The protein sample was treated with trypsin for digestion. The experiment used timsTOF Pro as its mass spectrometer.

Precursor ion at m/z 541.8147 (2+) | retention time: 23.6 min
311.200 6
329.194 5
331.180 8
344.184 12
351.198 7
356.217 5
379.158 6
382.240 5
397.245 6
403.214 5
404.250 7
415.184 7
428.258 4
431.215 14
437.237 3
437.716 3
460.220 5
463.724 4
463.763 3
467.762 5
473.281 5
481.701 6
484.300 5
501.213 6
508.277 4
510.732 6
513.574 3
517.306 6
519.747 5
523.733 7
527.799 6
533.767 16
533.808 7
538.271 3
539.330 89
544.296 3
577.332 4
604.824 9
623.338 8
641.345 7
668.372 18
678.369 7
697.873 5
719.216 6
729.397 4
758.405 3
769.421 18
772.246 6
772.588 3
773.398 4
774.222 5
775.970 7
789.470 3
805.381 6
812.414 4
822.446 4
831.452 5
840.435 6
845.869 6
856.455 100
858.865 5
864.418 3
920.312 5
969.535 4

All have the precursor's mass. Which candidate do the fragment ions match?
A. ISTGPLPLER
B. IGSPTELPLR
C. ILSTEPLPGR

Candidate C: ILSTEPLPGR. Matched ions (b and y): 1 for A, 1 for B and 8 for C.

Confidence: almost certain
Assigned peaks:
y3: 329.194
b4-H2O: 397.245
int STEP: 415.184
int LSTE: 431.215
int EPLP: 437.237
y5: 539.330
b5: 544.296
b6-H2O: 623.338
b6: 641.345
y6: 668.372
y7: 769.421
y8: 856.455
y9: 969.535